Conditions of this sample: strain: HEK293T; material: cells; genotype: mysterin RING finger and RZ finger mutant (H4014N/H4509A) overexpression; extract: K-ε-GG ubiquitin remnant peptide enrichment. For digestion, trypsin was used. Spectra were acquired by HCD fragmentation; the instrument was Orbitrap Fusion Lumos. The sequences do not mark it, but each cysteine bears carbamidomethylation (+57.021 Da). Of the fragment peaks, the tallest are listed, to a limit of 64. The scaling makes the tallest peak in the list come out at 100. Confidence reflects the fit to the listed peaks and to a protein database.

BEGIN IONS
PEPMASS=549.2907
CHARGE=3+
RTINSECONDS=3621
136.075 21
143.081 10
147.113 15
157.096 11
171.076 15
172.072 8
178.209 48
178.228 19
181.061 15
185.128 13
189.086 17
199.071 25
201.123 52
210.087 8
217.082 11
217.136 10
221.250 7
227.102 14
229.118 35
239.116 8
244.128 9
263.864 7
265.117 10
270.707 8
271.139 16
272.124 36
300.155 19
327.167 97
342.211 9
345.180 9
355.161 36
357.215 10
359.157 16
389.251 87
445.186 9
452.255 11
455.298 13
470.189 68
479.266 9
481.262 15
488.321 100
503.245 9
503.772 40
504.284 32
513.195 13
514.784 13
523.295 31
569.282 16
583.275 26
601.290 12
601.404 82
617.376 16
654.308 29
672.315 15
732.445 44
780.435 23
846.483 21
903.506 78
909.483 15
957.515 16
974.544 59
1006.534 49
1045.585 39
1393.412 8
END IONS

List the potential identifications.
ESGVDIAAGNMLVK(+114.04)K [confident]

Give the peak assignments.
147.113 y1, 389.251 y2, 488.321 y3, 601.404 y4, 732.445 y5, 846.483 y6, 903.506 y7, 452.255 y7++, 974.544 y8, 1045.585 y9, 523.295 y9++, 217.082 b2, 601.290 b6, 672.315 b7, 957.515 y8-NH3, 479.266 y8-NH3++, 514.784 y9-NH3++, 199.071 b2-H2O, 355.161 b4-H2O, 470.189 b5-H2O, 583.275 b6-H2O, 654.308 b7-H2O, 189.086 a2, 143.081 AA internal, 157.096 GV internal, 172.072 GN internal, 185.128 IA internal, 201.123 DI-CO internal, 229.118 DI internal, 244.128 SGV internal, 272.124 GVD internal, 300.155 DIA internal, 342.211 VK(+114.04) internal, 359.157 SGVD internal, 455.298 LVK(+114.04) internal

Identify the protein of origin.
Trifunctional purine biosynthetic protein adenosine-3 (GART, P22102), residues 439 to 453.

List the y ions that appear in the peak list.
y1, y2, y3, y4, y5, y6, y7, y8 and y9.

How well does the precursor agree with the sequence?
A theoretical m/z of 549.2908 puts the error at -0.1 ppm.